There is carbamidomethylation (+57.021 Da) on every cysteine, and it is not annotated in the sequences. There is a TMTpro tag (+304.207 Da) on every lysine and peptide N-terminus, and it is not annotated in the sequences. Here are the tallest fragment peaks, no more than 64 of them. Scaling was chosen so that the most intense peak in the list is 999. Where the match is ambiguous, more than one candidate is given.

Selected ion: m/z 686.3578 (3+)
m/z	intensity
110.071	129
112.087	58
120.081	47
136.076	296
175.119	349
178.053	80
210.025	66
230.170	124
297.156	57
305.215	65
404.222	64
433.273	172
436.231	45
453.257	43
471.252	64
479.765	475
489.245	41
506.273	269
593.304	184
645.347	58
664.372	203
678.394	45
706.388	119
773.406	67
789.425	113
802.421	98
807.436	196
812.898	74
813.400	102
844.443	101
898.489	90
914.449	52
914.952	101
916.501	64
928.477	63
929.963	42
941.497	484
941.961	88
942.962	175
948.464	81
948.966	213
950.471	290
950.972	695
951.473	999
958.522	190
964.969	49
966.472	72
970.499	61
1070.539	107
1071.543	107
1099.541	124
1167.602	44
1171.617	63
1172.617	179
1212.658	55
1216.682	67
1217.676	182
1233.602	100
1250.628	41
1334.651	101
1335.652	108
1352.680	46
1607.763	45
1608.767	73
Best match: QCLTYEPAQRPSFR - very high, 99%
Modified residues: only the fixed ones
Calculated monoisotopic mass: 2056.0485 Da
Intensity explained: 50%
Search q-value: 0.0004
Observed mass: 2056.052 Da
Residues whose order the peaks leave open: P7-R10, P11-F13
Annotated peaks: 941.497 [y8-NH3], 479.765 [y8(2+)], 175.119 [y1], 136.076 [Y immonium], 506.273 [y4], 807.436 [b4], 958.522 [y8], 593.304 [b2], 433.273 [b1], 1099.541 [b6], 706.388 [b3], 789.425 [b4-H2O], 1335.652 [y11-NH3 M+1], 1070.539 [y9-NH3], 1071.543 [a6], 813.400 [y13(2+) M+1], 844.443 [y7-NH3], 1334.651 [y11-NH3], 1233.602 [y10-NH3], 812.898 [y13(2+)], 1608.767 [y13-NH3 M+1], 773.406 [y6-NH3], 305.215 [tag ion], 471.252 [y8-NH3(2+)], 970.499 [b5], 112.087 [R-NH3 immonium], 645.347 [y5-NH3], 297.156 [internal PAQ], 120.081 [F immonium], 1607.763 [y13-NH3], 678.394 [a3], 453.257 [internal PAQR], 489.245 [y4-NH3], 1250.628 [y10]

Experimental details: Species in the dataset: Acyrthosiphon pisum and Mus musculus. Sample conditions: material: tissue membrane protein fraction (pooled TMT mix of six tissues); tmt channels: kidney, heart, brain, liver, brown adipose tissue, white adipose tissue (2 replicates each), tissue mixture; extract: SDC-ACE enriched de-palmitoylated peptides; method: TMTpro labelling, high pH RP fractionation, Orbitrap Exploris 480, HCD; fraction: high pH fraction 04. Peptides were produced with trypsin as the protease. Fragment ions were generated by HCD.